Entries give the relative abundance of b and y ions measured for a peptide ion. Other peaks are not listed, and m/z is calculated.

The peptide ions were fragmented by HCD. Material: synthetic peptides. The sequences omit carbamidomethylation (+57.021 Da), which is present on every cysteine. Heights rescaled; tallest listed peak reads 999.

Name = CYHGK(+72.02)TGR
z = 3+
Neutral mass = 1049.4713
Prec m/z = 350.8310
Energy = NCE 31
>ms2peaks
(116.574, 5) = y2++
(167.098, 78) = y3++
(175.119, 231) = y1
(232.140, 544) = y2
(259.594, 72) = b4++
(267.156, 4) = y4++
(295.666, 52) = y5++
(333.188, 999) = y3
(364.196, 700) = y6++
(445.728, 380) = y7++
(518.182, 82) = b4
(533.304, 106) = y4
(590.326, 640) = y5
(727.385, 37) = y6
//

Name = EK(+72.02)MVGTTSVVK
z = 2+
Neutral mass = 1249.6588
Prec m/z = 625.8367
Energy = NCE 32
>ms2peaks
(147.113, 486) = y1
(246.181, 179) = y2
(267.168, 6) = y5++
(309.152, 9) = b5++
(330.166, 592) = b2
(345.250, 45) = y3
(359.676, 3) = b6++
(410.199, 54) = b7++
(432.282, 67) = y4
(461.206, 287) = b3
(533.329, 119) = y5
(560.275, 20) = b4
(634.377, 143) = y6
(691.398, 999) = y7
(790.467, 879) = y8
(819.392, 28) = b7
(921.507, 787) = y9
(1005.492, 2) = b9
//

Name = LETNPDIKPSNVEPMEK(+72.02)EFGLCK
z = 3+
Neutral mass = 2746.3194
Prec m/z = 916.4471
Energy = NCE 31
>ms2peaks
(147.113, 582) = y1
(243.134, 999) = b2
(307.143, 19) = y2
(344.182, 301) = b3
(420.228, 120) = y3
(456.245, 119) = b8++
(458.225, 291) = b4
(477.249, 199) = y4
(555.277, 120) = b5
(605.309, 260) = b11++
(670.304, 91) = b6
(719.365, 50) = b13++
(720.331, 29) = y11++
(753.360, 100) = y6
(783.388, 286) = b7
(826.887, 32) = y13++
(918.929, 36) = y15++
(953.476, 78) = y7
(982.976, 96) = y16++
(1008.536, 11) = b9
(1082.519, 69) = y8
(1097.032, 58) = y18++
(1145.558, 20) = y19++
(1164.557, 50) = b20++
(1209.611, 101) = b11
(1213.559, 20) = y9
(1308.679, 81) = b12
(1310.612, 144) = y10
(1437.722, 167) = b13
(1538.723, 12) = y12
//